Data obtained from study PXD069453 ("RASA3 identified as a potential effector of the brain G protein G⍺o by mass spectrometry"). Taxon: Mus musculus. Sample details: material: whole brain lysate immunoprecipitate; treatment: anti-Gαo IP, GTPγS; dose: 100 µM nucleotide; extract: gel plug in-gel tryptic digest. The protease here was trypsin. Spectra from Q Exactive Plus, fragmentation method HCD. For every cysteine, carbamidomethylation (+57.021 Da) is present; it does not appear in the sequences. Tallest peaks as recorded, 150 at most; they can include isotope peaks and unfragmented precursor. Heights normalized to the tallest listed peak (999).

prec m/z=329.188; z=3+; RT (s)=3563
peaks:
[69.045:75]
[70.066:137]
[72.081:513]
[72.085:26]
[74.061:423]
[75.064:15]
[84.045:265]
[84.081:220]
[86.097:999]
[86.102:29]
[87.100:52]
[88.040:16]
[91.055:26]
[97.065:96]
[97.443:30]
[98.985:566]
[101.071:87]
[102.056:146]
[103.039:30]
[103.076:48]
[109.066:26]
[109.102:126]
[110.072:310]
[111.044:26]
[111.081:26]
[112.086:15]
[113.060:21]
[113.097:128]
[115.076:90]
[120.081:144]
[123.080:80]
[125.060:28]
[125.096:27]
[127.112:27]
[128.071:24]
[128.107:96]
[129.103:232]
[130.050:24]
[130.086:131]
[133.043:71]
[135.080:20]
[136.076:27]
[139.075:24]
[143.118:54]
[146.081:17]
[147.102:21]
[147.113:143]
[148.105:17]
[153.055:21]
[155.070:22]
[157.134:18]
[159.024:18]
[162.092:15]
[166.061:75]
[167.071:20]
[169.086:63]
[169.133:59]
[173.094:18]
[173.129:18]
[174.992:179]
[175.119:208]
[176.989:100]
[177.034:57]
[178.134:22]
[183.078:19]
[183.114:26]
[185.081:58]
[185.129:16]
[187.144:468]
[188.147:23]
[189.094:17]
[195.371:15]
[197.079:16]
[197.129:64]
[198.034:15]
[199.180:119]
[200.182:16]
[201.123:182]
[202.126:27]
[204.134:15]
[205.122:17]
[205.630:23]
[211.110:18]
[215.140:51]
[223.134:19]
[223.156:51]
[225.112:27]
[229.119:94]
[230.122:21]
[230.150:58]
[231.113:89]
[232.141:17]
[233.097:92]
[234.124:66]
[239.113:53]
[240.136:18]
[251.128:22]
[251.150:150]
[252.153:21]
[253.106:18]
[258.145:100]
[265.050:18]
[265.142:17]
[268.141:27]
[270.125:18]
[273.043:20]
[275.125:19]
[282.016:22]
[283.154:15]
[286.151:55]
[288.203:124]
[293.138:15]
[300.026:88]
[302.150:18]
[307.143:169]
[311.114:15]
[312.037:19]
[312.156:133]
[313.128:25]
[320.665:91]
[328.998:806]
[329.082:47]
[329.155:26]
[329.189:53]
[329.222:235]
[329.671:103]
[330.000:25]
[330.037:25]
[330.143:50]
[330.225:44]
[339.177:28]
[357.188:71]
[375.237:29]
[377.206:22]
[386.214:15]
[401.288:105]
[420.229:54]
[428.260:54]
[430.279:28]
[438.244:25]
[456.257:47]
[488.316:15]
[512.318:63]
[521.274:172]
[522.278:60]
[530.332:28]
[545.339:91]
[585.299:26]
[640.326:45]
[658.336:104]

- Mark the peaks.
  {"74.06": "y1(2+)", "84.08": "immonium K-NH3", "86.10": "immonium L/I", "87.10": "immonium L/I 13C", "110.07": "immonium H", "129.10": "y1-H2O", "130.09": "y1-NH3", "133.04": "immonium C(cam)", "147.11": "y1", "187.14": "a2", "188.15": "a2 13C", "197.13": "b2-H2O", "215.14": "b2", "307.14": "y2", "320.67": "y5-H2O(2+)", "329.19": "precursor(3+)", "377.21": "y6-H2O(2+)", "386.21": "y6(2+)", "420.23": "y3", "521.27": "y4", "522.28": "y4 13C", "640.33": "y5-H2O", "658.34": "y5"}

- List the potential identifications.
  TLLHTLCK (confidence 99%)

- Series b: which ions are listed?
  b2.

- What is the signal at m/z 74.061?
  Peak m/z 74.061 -> y1(2+): the last residue (K), charge 2+.

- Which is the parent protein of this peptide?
  Cytoskeleton-associated protein 5 (Ckap5, A2AGT5), residues 1762 to 1769.

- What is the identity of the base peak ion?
  At m/z 86.097: immonium L/I, corresponding to the immonium ion of leucine or isoleucine.